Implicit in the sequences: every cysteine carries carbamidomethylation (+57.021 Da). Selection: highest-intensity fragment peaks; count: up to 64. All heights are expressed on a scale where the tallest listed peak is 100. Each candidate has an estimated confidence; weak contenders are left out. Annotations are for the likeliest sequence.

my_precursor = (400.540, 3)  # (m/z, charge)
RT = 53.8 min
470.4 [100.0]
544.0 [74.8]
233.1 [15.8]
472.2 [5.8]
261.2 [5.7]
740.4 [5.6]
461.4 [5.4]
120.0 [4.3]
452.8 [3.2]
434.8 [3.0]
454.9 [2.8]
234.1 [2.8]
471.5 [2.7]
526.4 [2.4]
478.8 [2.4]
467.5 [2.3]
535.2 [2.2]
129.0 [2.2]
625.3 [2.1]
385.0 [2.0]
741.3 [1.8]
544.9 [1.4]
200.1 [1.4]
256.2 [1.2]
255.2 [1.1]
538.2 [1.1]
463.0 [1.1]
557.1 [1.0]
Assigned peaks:
* 625.3 = y_5
* 740.4 = y_6 +D
* 434.8 = y_7(2+) +K
* 470.4 = y_8(2+) +A
* 544.0 = y_9(2+) +F
* 261.2 = b_2 +LF
* 461.4 = y_8-18(2+)
* 233.1 = a_2
* 120.0 = immonium F
* 741.3 = y_6 M+1
Best candidate: LFAKDSSRFE (confidence 99%)
Mods: none
Chemical formula: C54H82N14O17
Explained intensity: 85%
Backbone bonds with an ion: 5 of 9
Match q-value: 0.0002
Protein: Glucose-6-phosphate isomerase (pgi1, P78917)

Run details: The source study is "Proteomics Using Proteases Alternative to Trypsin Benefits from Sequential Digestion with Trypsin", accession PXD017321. The sample was sourced from Schizosaccharomyces pombe OY26. Fragmentation by CID; spectra measured on LTQ Orbitrap Elite. Fragment m/z values are accurate only to about 0.5.